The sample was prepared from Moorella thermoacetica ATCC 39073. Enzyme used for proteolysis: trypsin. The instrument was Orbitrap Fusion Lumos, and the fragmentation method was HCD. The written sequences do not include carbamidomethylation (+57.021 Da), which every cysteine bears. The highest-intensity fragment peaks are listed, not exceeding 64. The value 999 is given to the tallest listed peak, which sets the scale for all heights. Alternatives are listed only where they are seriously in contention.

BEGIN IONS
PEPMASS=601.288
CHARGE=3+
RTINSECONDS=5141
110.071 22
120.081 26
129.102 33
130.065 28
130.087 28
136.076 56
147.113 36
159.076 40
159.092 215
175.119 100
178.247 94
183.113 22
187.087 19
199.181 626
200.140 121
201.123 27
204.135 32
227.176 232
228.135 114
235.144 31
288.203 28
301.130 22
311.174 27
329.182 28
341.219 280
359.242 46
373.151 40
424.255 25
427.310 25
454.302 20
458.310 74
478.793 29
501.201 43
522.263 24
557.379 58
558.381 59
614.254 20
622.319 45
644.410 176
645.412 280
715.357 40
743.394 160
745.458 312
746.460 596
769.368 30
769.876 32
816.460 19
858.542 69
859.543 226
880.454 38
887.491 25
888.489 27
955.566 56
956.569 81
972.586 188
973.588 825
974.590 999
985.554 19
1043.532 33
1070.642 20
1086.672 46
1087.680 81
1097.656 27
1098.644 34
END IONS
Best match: DAWWTVYHPALEEGK (fairly high)
Chemical formula: C85H116N20O24
Cleavages seen: 7 of 14
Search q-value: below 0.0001
Residues the ladder does not order: D1-W3, T5-V6, P9-E13
Peaks accounted for:
110.071 immonium H
129.102 y1-H2O
130.087 y1-NH3
136.076 immonium Y
147.113 y1
159.076 a2
159.092 immonium W
204.135 y2
373.151 b3
522.263 y9²⁺
622.319 y11²⁺
715.357 y12²⁺
743.394 y7
880.454 y8
Probably co-isolated: IINLTSVVALR (2+, m/z 599.88): y1 175.119, b2 227.176, y2 288.203, b3 341.219, y3 359.242, b4 454.302, y4 458.310, y5 557.379, y6 644.410, y7 745.458, y8 858.542, y9 972.586